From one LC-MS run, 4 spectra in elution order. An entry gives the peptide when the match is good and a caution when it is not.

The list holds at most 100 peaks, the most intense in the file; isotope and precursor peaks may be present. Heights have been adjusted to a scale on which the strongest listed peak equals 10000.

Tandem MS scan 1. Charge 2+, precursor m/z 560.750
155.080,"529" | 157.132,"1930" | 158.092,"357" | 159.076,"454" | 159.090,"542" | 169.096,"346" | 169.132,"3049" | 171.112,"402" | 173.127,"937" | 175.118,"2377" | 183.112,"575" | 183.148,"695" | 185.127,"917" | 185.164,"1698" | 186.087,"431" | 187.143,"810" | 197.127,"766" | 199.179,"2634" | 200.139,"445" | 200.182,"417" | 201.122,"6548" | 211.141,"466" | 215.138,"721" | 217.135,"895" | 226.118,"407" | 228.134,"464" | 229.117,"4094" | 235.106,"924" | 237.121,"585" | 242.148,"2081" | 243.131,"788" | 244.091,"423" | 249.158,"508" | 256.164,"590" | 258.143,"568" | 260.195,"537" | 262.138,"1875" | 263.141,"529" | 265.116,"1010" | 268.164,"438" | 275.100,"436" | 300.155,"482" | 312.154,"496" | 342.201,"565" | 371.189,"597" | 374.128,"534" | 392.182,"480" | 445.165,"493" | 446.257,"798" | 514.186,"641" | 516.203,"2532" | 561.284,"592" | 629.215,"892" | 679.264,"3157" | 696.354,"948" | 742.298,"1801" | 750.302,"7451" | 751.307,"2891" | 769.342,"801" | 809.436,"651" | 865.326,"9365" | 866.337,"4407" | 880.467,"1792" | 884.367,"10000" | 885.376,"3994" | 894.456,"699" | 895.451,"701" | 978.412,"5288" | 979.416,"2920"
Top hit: AALDAYAADFA and a sodium ion in place of a proton (+21.982 Da), position not fixed by the fragments, high, 90%
Fragment annotation:
157.132	int(AL-CO)
185.127	int(AL)
201.122	int(LD-CO)
229.117	int(LD)
235.106	int(AY)
237.121	y2
256.164	b3
300.155	int(ALD)
371.189	b4
374.128	y3
445.165	y4
516.203	y5
679.264	y6
750.302	y7
751.307	y7 isotope
865.326	y8
866.337	y8 isotope
884.367	b9
885.376	b9 isotope
978.412	y9
979.416	y9 isotope

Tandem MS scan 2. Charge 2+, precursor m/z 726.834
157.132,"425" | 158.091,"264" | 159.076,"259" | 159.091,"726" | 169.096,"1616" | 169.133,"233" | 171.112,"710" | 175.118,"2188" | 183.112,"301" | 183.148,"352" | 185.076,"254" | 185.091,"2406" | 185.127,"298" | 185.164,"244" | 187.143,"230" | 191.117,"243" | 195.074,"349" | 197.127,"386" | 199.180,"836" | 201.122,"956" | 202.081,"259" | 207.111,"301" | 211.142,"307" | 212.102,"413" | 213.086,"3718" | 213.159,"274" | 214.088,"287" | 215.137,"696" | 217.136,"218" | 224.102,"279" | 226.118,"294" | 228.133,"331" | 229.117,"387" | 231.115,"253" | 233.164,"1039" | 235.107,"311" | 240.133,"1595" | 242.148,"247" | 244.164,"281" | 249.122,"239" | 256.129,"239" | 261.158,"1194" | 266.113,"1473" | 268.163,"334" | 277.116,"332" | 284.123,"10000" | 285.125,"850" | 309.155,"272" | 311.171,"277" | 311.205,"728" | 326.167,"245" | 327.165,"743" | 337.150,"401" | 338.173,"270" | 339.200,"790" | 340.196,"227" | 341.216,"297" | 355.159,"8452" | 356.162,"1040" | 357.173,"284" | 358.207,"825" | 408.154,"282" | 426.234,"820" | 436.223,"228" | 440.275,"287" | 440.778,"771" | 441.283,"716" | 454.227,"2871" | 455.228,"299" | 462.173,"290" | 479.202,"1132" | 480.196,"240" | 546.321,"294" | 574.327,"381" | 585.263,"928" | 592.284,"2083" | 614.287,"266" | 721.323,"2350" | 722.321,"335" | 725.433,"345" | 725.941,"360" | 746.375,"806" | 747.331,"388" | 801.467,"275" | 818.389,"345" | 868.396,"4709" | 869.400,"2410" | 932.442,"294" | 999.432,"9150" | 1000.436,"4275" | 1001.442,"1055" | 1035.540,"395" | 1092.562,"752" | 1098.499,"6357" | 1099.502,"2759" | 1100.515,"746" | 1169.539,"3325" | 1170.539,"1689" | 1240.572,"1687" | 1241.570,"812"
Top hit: DPAAVMFEINSCR, very high, 99%
Molecular formula: C61H97N17O20S2
Explained intensity: 80%
Fragment annotation:
158.091	y1-NH3
169.096	int(PA)
171.112	int(AV)
175.118	y1
185.091	a2
195.074	b2-H2O
202.081	int(NS)
213.086	b2
214.088	b2 isotope
228.133	int(IN)
231.115	int(VM)
240.133	int(PAA)
242.148	int(AAV)
249.122	int(FE-CO)
256.129	a3
266.113	b3-H2O
277.116	int(FE)
284.123	b3
285.125	b3 isotope
327.165	a4
337.150	b4-H2O
339.200	int(PAAV)
355.159	b4
356.162	b4 isotope
357.173	int(EIN)
408.154	int(MFE)
426.234	a5
454.227	b5
455.228	b5 isotope
462.173	y4-NH3
479.202	y4
585.263	b6
592.284	y5
721.323	y6
722.321	y6 isotope
868.396	y7
869.400	y7 isotope
999.432	y8
1000.436	y8 isotope
1001.442	y8 2nd isotope
1098.499	y9
1099.502	y9 isotope
1100.515	y9 2nd isotope
1169.539	y10
1170.539	y10 isotope
1240.572	y11
1241.570	y11 isotope

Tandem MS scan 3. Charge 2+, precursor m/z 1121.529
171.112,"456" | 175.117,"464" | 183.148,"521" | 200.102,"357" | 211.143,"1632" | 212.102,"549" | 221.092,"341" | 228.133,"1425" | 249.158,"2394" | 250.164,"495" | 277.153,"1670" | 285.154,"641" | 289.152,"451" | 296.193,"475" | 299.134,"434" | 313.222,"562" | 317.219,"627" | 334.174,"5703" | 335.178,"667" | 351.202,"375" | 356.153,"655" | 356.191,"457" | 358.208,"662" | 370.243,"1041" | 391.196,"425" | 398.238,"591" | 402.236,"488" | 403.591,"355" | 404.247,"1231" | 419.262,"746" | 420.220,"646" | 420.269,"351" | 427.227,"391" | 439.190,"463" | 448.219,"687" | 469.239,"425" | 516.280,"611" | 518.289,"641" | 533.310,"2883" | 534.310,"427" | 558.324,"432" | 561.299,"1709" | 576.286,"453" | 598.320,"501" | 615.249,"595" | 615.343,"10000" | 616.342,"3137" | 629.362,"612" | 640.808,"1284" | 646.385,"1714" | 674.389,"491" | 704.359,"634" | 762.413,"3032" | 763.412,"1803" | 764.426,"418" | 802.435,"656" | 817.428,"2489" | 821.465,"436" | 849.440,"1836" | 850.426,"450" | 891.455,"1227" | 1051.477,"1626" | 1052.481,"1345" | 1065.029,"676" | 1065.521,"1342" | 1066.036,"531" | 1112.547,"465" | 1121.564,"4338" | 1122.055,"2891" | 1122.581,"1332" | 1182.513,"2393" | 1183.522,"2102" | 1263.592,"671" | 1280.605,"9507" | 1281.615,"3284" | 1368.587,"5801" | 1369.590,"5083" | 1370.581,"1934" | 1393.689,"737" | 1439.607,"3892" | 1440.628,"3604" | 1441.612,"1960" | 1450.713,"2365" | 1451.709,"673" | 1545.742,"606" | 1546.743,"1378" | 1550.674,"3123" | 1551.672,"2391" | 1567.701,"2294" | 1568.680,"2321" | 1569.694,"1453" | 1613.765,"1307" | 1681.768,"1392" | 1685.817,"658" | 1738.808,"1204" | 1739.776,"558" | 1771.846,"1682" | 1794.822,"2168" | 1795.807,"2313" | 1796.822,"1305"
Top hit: IYGLGGIQAGEMC(+57.02)EFPNSGIK selected as M+1, moderate, 80%; IYGLGGIQ(+0.98)AGEMC(+57.02)EFPNSGIK, very low, 5%
The extra dalton could be deamidation or an isotope peak.
Fragment annotation (best match):
171.112	int(GL)
200.102	int(QA)
212.102	int(PN)
221.092	int(YG)
228.133	int(GLG)
249.158	a2
250.164	a2 isotope
277.153	b2
285.154	int(GLGG)
299.134	int(PNS)
317.219	y3
334.174	b3
335.178	b3 isotope
356.153	int(PNSG)
356.191	int(GGIQ)
391.196	int(YGLG)
404.247	y4
469.239	int(PNSGI)
518.289	y5
561.299	b6
598.320	y6-NH3
615.343	y6
616.342	y6 isotope
646.385	a7
674.389	b7
762.413	y7
763.412	y7 isotope
802.435	b8
891.455	y8
1051.477	y9
1052.481	y9 isotope
1182.513	y10
1183.522	y10 isotope
1368.587	y12
1369.590	y12 isotope
1439.607	y13
1550.674	y14-NH3
1551.672	y14-NH3 isotope
1567.701	y14
1794.822	y17

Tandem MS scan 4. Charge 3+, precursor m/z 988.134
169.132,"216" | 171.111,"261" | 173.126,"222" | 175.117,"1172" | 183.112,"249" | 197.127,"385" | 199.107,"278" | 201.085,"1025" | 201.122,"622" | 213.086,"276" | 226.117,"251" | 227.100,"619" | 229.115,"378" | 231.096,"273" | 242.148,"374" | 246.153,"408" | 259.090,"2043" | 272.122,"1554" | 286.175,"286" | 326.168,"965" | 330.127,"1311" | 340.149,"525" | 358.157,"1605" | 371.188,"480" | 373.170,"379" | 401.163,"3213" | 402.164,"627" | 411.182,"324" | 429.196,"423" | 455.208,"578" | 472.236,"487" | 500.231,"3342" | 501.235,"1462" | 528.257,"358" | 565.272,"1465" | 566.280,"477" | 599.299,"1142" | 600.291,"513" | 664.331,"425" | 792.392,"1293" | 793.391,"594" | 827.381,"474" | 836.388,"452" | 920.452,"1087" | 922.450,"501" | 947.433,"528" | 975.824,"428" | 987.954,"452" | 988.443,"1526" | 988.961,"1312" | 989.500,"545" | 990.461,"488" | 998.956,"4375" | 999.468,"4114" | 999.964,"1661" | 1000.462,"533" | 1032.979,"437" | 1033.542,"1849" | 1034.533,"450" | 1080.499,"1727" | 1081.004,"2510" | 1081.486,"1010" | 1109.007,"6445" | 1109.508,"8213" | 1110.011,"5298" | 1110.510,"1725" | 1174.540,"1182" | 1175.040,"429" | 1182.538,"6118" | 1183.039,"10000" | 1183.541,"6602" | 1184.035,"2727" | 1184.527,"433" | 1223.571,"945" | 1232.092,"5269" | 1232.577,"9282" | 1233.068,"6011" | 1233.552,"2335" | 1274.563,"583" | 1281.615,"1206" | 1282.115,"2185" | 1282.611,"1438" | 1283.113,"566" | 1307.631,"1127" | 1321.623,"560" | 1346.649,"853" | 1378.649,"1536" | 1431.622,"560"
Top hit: AAEEVVFGYPEVTTGAGNDLQQVTSMAR + a sodium ion in place of a proton (+21.982 Da) (site open), high, 90%
Fragment annotation:
173.126	int(VT-CO)
175.117	y1
183.112	int(VT-H2O)
199.107	int(PE-CO)
201.085	int(AE)
201.122	int(VT)
227.100	int(PE)
229.115	int(EV)
231.096	int(EE-CO)
242.148	int(LQ)
246.153	y2
259.090	int(EE)
272.122	b3
326.168	int(PEV)
330.127	int(AEE)
340.149	int(EEV-H2O)
358.157	int(EEV)
373.170	a4
401.163	b4
402.164	b4 isotope
429.196	int(AEEV)
472.236	a5
500.231	b5
501.235	b5 isotope
565.272	y5
566.280	y5 isotope
599.299	b6
664.331	y6
792.392	y7
793.391	y7 isotope
827.381	y16-H2O^2+
836.388	y16^2+
920.452	y8
990.461	y19-NH3^2+
998.956	y19^2+
1033.542	y9
1080.499	y20^2+
1081.004	y20^2+ isotope
1109.007	y21^2+
1109.508	y21^2+ isotope
1110.011	y21^2+ 2nd isotope
1110.510	y21^2+ 3rd isotope
1174.540	b11-H2O
1182.538	y22^2+
1183.039	y22^2+ isotope
1183.541	y22^2+ 2nd isotope
1184.035	y22^2+ 3rd isotope
1223.571	y23-NH3^2+
1232.092	y23^2+
1281.615	y24^2+
1282.115	y24^2+ isotope
1282.611	y24^2+ 2nd isotope
1283.113	y24^2+ 3rd isotope

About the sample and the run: The sample was digested using trypsin. Instrument used: Q Exactive.